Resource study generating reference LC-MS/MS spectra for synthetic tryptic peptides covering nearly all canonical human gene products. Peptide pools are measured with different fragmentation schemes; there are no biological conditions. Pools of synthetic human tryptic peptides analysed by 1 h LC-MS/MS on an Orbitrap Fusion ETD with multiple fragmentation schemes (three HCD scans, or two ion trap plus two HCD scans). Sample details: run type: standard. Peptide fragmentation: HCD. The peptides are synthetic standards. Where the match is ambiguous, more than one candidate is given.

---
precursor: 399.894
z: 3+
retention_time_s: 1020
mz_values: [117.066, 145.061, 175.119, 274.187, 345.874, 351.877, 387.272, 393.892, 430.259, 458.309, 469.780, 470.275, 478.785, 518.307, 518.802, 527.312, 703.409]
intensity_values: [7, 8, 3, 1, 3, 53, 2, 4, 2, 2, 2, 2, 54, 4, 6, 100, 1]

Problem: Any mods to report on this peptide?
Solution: Negative.

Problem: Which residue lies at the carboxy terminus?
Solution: Arginine [R].

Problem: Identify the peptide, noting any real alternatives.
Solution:
  GSPPRSGTALVR (confidence 99%)

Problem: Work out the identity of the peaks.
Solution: 117.066 = a2 | 145.061 = b2 | 175.119 = y1 | 274.187 = y2 | 351.877 = y10+++ | 387.272 = y3 | 393.892 = prec-H2O+++ | 430.259 = y8++ | 458.309 = y4 | 469.780 = y9-H2O++ | 470.275 = y9-NH3++ | 478.785 = y9++ | 518.307 = y10-H2O++ | 518.802 = y10-NH3++ | 527.312 = y10++ | 703.409 = y7